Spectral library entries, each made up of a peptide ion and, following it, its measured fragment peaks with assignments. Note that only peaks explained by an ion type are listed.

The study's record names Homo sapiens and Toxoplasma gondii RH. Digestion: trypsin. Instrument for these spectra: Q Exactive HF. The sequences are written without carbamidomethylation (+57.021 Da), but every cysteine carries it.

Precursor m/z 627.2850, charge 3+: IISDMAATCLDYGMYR
```text
- 136.0760, 10 [Y immonium]
- 175.1194, 9 [y1]
- 199.1809, 10 [a2]
- 227.1762, 6 [b2]
- 334.1065, 3 [internal SDM]
- 389.1478, 4 [internal CLD]
- 405.1447, 7 [internal SDMA]
- 429.2361, 4 [b4]
- 469.2226, 4 [y3]
- 509.2190, 3 [y4-NH3]
- 526.2447, 35 [y4]
- 689.3075, 100 [y5]
- 804.3337, 88 [y6]
- 917.4227, 55 [y7]
- 1077.4515, 50 [y8]
- 1178.5071, 28 [y9]
```
How sure: 99%

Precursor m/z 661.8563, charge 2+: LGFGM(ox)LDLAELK
```text
- 120.0813, 31 [F immonium]
- 129.1027, 13 [y1-H2O]
- 130.0867, 6 [y1-NH3]
- 143.1182, 4 [a2]
- 147.1130, 8 [y1]
- 171.1130, 4 [b2]
- 260.1974, 16 [y2]
- 262.1205, 4 [internal GFG]
- 300.1557, 2 [internal DLA]
- 314.1712, 3 [internal LAE]
- 352.1342, 5 [internal FGM(ox)]
- 371.2303, 8 [y3-H2O]
- 389.2417, 8 [y3]
- 460.2805, 17 [y4]
- 573.3625, 23 [y5]
- 688.3887, 43 [y6]
- 801.4808, 59 [y7]
- 941.5299, 100 [y9-CH4SO]
- 1005.5408, 88 [y9]
- 1145.6198, 41 [y11-CH4SO]
```
How sure: 99%

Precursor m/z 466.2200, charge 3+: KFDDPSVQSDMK
```text
- 101.0716, 2 [Q immonium]
- 104.0535, 1 [M immonium]
- 120.0813, 6 [F immonium]
- 129.1027, 15 [y1-H2O]
- 130.0868, 6 [y1-NH3]
- 147.1133, 9 [y1]
- 167.0820, 1 [internal PS-H2O]
- 185.0912, 2 [internal PS]
- 213.0872, 2 [internal DP]
- 216.0988, 2 [internal QS]
- 228.1354, 3 [internal VQ]
- 260.1429, 1 [y2-H2O]
- 276.1684, 10 [b2]
- 278.1540, 30 [y2]
- 313.1148, 11 [internal QSD-H2O]
- 331.1258, 10 [internal QSD]
- 373.1848, 7 [b3-H2O]
- 378.1307, 5 [internal FDD]
- 391.1989, 22 [b3]
- 393.1820, 6 [y3]
- 460.2202, 16 [parent-H2O+++]
- 478.2281, 4 [a4]
- 480.2132, 41 [y4]
- 506.2254, 100 [b4]
- 591.2465, 75 [y5-NH3]
- 608.2714, 48 [y5]
- 672.2996, 75 [b6-H2O]
- 690.3109, 70 [b6]
- 707.3401, 37 [y6]
- 789.3756, 15 [b7]
```
How sure: 99%

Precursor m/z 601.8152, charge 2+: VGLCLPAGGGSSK
```text
- 129.1028, 12 [a2]
- 130.0868, 4 [y1-NH3]
- 147.1133, 8 [y1]
- 282.1458, 7 [y7++]
- 430.2118, 5 [b4]
- 492.2438, 8 [y6]
- 563.2791, 9 [y7]
- 642.3176, 15 [y8-H2O]
- 660.3321, 100 [y8]
- 773.4152, 16 [y9]
- 933.4481, 32 [y10]
```
How sure: 99%